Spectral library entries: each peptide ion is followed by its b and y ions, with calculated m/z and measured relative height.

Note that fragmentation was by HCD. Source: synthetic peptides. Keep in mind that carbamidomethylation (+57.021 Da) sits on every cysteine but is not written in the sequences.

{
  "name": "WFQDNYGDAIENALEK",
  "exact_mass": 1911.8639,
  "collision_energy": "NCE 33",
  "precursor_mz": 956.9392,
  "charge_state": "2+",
  "data": [[147.1128, 271, "y1"], [276.1554, 190, "y2"], [334.1550, 315, "b2"], [389.2395, 240, "y3"], [460.2766, 284, "y4"], [462.2136, 117, "b3"], [574.3195, 393, "y5"], [703.3621, 506, "y6"], [816.4462, 236, "y7"], [887.4833, 330, "y8"], [1002.5102, 107, "y9"], [1059.5317, 999, "y10"], [1222.5950, 189, "y11"], [1336.6379, 164, "y12"], [1451.6649, 286, "y13"]]
}

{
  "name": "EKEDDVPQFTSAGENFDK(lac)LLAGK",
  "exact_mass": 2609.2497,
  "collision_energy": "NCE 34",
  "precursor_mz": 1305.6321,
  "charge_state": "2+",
  "data": [[147.1128, 422, "y1"], [204.1343, 736, "y2"], [258.1448, 413, "b2"], [275.1714, 982, "y3"], [387.1874, 345, "b3"], [388.2554, 999, "y4"], [501.3395, 408, "y5"], [502.2144, 491, "b4"], [617.2413, 646, "b5"], [701.4556, 665, "y6"], [716.3098, 597, "b6"], [941.4211, 396, "b8"], [1189.5371, 444, "b10"], [1263.6580, 899, "y11"], [1421.7271, 389, "y13"], [1522.7748, 609, "y14"], [1894.9545, 840, "y17"]]
}

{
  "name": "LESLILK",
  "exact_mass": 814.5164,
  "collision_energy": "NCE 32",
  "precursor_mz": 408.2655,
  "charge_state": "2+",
  "data": [[147.1128, 869, "y1"], [243.1339, 322, "b2"], [260.1969, 290, "y2"], [330.1660, 142, "b3"], [373.2809, 185, "y3"], [443.2500, 512, "b4"], [556.3341, 202, "b5"], [573.3970, 999, "y5"], [669.4182, 6, "b6"], [702.4396, 937, "y6"]]
}

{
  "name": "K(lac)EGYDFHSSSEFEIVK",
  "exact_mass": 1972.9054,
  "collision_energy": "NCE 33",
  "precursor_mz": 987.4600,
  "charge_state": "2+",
  "data": [[147.1128, 999, "y1"], [246.1812, 860, "y2"], [330.1660, 785, "b2"], [359.2653, 395, "y3"], [387.1874, 636, "b3"], [488.3079, 152, "y4"], [550.2507, 117, "b4"], [635.3763, 98, "y5"], [665.2777, 104, "b5"], [670.2755, 160, "b11 2+"], [808.3310, 86, "b13 2+"], [851.4509, 118, "y7"], [938.4829, 146, "y8"], [949.4050, 266, "b7"], [1025.5150, 502, "y9"], [1162.5739, 296, "y10"], [1309.6423, 160, "y11"], [1339.5437, 197, "b11"], [1424.6692, 119, "y12"], [1615.6547, 205, "b13"]]
}